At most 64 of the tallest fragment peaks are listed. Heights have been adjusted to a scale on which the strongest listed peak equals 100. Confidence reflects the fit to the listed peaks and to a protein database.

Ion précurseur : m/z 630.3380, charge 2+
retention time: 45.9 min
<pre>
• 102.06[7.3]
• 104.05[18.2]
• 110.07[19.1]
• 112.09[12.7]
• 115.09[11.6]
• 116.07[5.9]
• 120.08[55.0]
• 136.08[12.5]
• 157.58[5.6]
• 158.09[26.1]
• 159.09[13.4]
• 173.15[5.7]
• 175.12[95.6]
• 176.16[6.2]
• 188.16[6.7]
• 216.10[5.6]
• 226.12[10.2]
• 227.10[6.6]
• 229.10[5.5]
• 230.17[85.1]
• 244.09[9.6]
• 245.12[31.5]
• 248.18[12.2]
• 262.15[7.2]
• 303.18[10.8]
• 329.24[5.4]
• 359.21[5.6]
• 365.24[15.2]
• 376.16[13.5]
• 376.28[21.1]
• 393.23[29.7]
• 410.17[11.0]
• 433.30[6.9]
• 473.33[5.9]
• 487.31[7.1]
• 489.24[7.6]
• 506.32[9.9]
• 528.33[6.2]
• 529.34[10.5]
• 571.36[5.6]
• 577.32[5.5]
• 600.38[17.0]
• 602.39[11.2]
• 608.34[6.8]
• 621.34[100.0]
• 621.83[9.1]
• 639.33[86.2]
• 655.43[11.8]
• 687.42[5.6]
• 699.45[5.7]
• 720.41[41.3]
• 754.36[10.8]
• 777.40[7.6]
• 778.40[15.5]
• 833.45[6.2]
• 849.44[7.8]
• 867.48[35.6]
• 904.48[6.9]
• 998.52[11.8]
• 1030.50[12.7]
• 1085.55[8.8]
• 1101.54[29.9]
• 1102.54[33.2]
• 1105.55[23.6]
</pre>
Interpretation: (tmt)-YLDVFMSR (0.99)
Monoisotopic mass: 1258.6583 Da; Error: +2.5 ppm; Matched intensity: 61%; Cleavages seen: 7 of 7; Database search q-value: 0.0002; Precursor neutral mass: 1258.661 Da
Fragment ions: b3 621.34 | y1 175.12 | y5 639.33 | tag ion 230.17 | F immonium 120.08 | b4 720.41 | b5 867.48 | y2-NH3 245.12 | b1 393.23 | y1-NH3 158.09 | M immonium 104.05 | a1 365.24 | y3-NH3 376.16 | R-NH3 immonium 112.09 | Y immonium 136.08 | b6 998.52 | y6 754.36 | b2 506.32 | b7 1085.55 | y2 262.15

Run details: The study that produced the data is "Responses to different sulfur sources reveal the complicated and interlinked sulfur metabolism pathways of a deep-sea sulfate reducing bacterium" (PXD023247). The sample comes from Oceanidesulfovibrio marinus. Cells lysed by sonication in 8 M urea; reduced, alkylated, trypsin digested; TMT labelled, pooled; high-pH reverse-phase fractionation; nanoLC-MS/MS on Q Exactive Plus, NSI positive mode, data-dependent acquisition. Sample conditions: run type: fraction series; strain: CS1; material: cells. Proteins were proteolysed with trypsin. MS2 spectra: HCD, acquired on Q Exactive Plus.